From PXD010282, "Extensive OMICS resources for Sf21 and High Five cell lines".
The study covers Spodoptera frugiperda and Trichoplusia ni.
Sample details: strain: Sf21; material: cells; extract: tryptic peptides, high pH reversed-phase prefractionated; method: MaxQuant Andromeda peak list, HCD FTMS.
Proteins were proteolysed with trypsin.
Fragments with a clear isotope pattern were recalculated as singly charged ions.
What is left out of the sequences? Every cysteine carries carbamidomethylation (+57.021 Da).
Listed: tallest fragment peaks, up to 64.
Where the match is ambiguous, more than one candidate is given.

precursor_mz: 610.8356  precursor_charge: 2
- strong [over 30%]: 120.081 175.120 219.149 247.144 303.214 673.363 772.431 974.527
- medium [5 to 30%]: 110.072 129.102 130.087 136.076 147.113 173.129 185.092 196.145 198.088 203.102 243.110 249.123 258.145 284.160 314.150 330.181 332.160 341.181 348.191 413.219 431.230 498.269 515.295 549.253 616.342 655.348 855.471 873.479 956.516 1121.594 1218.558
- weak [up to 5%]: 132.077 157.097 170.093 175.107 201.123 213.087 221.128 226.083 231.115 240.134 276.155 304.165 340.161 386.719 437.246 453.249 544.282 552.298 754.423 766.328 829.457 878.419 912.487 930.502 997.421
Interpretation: VFTTVGTPDKR, probability 99%
PTMs: none
Error: +0.5 ppm
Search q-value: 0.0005
Fragment assignments:
mz,ion
120.081,Imm-F
129.102,VG-28 internal
157.097,VG internal
173.129,TV-28 internal
175.107,TT-28 internal
175.120,y1
185.092,PD-28 internal
201.123,TV internal
203.102,TT internal
213.087,PD internal
219.149,a2
221.128,FT-28 internal
231.115,FT-18 internal
240.134,TVG-18 internal
247.144,b2
249.123,FT internal
258.145,TVG internal
303.214,y2
330.181,b3-18
341.181,PDK internal
348.191,b3
386.719,y7^2+
431.230,b4-18
437.246,y8^2+
498.269,y4-17
515.295,y4
552.298,y10-18^2+
616.342,y5
655.348,y6-18
673.363,y6
754.423,y7-18
772.431,y7
855.471,y8-18
873.479,y8
956.516,y9-18
974.527,y9
1121.594,y10